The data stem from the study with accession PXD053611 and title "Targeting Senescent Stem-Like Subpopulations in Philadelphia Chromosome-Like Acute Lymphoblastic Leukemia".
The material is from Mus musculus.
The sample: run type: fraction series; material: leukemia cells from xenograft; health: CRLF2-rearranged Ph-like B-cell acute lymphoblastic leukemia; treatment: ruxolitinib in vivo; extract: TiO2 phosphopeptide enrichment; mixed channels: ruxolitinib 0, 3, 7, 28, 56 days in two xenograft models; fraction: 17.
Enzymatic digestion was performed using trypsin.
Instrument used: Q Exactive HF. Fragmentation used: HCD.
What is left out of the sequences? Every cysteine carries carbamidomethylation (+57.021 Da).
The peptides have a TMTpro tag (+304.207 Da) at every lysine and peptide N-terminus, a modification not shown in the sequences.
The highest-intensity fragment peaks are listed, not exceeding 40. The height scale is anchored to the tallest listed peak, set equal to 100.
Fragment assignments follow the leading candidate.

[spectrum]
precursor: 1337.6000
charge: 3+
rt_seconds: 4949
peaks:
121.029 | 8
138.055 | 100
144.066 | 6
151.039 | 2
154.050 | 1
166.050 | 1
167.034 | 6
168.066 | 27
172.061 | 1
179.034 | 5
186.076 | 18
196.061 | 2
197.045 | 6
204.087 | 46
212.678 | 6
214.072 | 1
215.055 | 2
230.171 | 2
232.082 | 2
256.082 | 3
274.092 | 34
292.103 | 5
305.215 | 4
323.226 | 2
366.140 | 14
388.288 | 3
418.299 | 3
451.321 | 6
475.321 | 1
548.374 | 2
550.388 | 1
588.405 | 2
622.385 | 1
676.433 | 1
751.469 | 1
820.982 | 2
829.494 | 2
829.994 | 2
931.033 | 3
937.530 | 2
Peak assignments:
y1 +K: 451.321
y3 +GN: 622.385
b1 +L: 418.299
b2 +G: 475.321
b3 +I: 588.405
b4 +Y: 751.469
b6 +AD: 937.530
ox HexNAc fragment: 138.055
ox HexNAc fragment: 144.066
ox HexNAc-2H2O: 168.066
ox HexNAc-H2O: 186.076
ox HexNAc: 204.087
ox HexHexNAc: 366.140
Y0^2+: 829.494
Y1^2+: 931.033
whole tag: 305.215
Y0^2+ isotope: 829.994
Proposed sequence: LGIYADVGNK carrying about 2351 Da of N-glycan of unsettled composition, taking the precursor as the M+2 isotope peak
P(correct): 0.90
Not ruled out: none
Measured neutral mass: 4009.778 Da